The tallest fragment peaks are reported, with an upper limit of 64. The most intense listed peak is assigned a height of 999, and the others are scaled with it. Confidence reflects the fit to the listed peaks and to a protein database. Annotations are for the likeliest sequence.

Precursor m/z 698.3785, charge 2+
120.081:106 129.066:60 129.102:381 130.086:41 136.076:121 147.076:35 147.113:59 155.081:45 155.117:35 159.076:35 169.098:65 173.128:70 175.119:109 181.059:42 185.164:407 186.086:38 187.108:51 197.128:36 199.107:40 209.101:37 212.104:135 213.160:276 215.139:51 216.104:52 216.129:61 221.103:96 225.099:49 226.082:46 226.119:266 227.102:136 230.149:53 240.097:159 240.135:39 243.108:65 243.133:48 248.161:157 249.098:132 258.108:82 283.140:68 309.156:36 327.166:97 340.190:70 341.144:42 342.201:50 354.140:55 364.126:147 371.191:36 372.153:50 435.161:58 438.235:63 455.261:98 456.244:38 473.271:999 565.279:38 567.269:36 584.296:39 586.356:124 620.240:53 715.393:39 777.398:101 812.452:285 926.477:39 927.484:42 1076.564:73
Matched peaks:
473.271: y4
185.164: a2
129.102: y1-H2O
812.452: y7
213.160: b2
226.119: int(PQ)
240.097: int(EQ-H2O)
248.161: y2
227.102: int(PE)
212.104: int(NP)
586.356: y5
455.261: y4-H2O
327.166: int(PQT)
258.108: int(EQ)
243.108: int(QN)
147.113: y1
354.140: int(EQN-H2O)
230.149: y2-H2O
215.139: int(LE-CO)
342.201: b3
372.153: int(EQN)
243.133: int(LE)
341.144: int(NPE)
927.484: y8 iso1
130.086: y1-NH3
199.107: int(PE-CO)
715.393: y6
926.477: y8
584.296: b5
456.244: y4-NH3
309.156: int(PQT-H2O)
567.269: b5-NH3
371.191: int(LEQ)
First choice: VLEQNPEIPQTK [confident]
Modifications: none
Elemental formula: C61H102N16O21
Calculated monoisotopic mass: 1394.7405 Da
Mass error: +1.4 ppm
Matched intensity: 69%
Cleavages seen: 9 of 11
Measured neutral mass: 1394.742 Da
Stretches of unproven order: V1-L2, P9-Q10

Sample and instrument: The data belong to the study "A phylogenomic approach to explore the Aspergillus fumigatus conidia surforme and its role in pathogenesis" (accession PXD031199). Conditions of this sample: material: conidial surface peptides (trypsin shaving); medium: potato dextrose agar. Protease for the digest: trypsin. Data acquired on Q Exactive HF.